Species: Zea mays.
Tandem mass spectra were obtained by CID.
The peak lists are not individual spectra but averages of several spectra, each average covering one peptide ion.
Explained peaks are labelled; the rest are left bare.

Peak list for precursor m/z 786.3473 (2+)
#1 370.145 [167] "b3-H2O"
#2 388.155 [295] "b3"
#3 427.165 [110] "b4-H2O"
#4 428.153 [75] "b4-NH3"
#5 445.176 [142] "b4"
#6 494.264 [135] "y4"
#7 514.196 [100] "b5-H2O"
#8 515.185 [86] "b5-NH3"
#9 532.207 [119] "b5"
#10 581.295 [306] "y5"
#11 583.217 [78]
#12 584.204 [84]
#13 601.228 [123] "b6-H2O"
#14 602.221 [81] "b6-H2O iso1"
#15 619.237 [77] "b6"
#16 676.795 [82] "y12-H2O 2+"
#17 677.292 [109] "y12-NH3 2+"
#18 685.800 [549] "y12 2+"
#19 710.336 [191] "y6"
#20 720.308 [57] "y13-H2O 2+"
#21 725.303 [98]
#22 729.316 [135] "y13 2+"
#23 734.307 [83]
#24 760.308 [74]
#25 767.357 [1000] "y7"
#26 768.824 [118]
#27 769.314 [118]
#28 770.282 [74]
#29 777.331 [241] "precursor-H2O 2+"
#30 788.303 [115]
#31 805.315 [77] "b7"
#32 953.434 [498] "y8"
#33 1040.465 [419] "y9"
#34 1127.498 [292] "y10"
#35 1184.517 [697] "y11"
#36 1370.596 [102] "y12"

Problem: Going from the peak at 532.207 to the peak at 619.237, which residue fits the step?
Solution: The spacing comes out at 87.030. That corresponds to serine (S), residue mass 87.032.

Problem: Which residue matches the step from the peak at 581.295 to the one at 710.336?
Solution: Measured gap 129.041 versus residue mass 129.043: a match to glutamate (E).

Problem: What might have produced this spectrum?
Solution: NSWGSSWGESGYVR
Assignment confidence: 99%